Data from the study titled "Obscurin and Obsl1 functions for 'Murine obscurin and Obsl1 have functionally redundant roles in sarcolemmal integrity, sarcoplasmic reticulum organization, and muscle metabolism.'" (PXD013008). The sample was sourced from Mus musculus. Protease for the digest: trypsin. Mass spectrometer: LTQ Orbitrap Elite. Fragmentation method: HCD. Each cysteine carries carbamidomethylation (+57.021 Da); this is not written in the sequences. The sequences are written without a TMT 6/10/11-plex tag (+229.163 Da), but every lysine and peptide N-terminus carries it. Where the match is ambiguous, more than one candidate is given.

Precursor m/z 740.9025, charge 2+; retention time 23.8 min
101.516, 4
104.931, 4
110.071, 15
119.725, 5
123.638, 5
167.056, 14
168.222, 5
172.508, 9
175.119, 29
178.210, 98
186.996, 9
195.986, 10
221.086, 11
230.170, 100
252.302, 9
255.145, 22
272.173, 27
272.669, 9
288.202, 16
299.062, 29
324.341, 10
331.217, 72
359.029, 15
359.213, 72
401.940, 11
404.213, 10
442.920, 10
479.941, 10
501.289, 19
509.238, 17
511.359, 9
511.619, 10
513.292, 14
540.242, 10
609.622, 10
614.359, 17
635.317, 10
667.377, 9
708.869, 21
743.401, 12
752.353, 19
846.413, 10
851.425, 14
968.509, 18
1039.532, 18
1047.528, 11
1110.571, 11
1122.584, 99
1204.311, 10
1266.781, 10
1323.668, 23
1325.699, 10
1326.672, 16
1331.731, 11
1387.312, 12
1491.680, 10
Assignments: 230.170 is tag ion, 1122.584 is y(12), 331.217 is a(1), 359.213 is b(1), 175.119 is y(1), 272.173 is y(2), 255.145 is y(2)-17, 1039.532 is b(9), 968.509 is y(10), 509.238 is internal-PGPGAE, 614.359 is y(6), 513.292 is b(3), 743.401 is y(7), 1110.571 is b(10)
Hits:
1. EPGPGAETAAVPR | very strong
Modified residues: only the fixed ones
Calculated monoisotopic mass: 1479.7884 Da
Intensity explained: 48%
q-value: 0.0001
From protein: Cytosolic 5'-nucleotidase 1A (Nt5c1a, A3KFX0)
Position in protein: 11-23
Order not shown by the fragments: P2-G3, P4-A6, T8-A9